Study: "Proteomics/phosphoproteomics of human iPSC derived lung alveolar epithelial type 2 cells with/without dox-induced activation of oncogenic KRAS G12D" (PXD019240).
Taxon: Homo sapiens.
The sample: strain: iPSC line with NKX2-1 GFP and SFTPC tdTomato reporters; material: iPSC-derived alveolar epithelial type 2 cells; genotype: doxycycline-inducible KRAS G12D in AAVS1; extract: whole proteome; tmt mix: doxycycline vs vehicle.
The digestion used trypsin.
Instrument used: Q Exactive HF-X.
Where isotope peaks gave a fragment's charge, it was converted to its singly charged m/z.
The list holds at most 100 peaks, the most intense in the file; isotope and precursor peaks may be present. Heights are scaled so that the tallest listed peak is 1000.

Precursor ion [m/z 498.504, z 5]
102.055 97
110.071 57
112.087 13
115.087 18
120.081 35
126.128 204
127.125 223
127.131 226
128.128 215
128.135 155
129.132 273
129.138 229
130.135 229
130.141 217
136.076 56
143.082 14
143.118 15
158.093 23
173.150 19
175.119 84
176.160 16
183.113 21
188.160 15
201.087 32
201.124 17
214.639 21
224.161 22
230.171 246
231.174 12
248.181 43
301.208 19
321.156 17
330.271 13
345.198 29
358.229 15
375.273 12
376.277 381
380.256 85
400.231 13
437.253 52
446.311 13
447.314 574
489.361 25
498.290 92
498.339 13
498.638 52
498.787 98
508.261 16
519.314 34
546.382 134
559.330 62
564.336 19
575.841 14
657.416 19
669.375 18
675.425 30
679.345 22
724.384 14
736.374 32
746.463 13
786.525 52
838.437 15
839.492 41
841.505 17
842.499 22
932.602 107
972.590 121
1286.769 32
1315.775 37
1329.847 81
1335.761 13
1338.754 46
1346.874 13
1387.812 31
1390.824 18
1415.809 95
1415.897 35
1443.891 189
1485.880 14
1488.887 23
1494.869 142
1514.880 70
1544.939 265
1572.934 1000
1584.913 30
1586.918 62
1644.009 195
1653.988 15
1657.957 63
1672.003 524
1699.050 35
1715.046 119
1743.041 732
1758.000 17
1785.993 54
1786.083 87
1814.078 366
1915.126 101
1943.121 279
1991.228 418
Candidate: (+229.16)-AQK(+229.16)ADK(+229.16)NEVAAEVAK(+229.16)
ID confidence: 99%
PTMs: a TMT 6/10/11-plex tag on the N-terminus, a TMT 6/10/11-plex tag on K3, a TMT 6/10/11-plex tag on K6 and a TMT 6/10/11-plex tag on K15 | Intensity explained: 75% | Backbone bonds with an ion: 12 of 14 | Organism: Homo sapiens | Residues whose order the peaks leave open: Q2-K3, A4-D5
Matched peaks: 376.277 (y1), 447.314 (y2), 224.161 (y2^2+), 546.382 (y3), 675.425 (y4), 746.463 (y5), 301.208 (b1), 786.525 (b3), 972.590 (b5), 1329.847 (b6), 1443.891 (b7), 1572.934 (b8), 1672.003 (b9), 1743.041 (b10), 1814.078 (b11), 1943.121 (b12), 657.416 (y4-H2O), 1653.988 (b9-H2O), 1415.897 (a7), 1544.939 (a8), 1644.009 (a9), 1715.046 (a10), 1786.083 (a11), 1915.126 (a12), 115.087 (int AA-CO), 143.082 (int AA), 201.087 (int AE), 102.055 (E immonium), 230.171 (whole tag), 126.128 (tag reporter), 127.125 (tag reporter), 127.131 (tag reporter), 128.128 (tag reporter), 128.135 (tag reporter), 129.132 (tag reporter), 129.138 (tag reporter), 130.135 (tag reporter), 130.141 (tag reporter), 231.174 (whole tag isotope)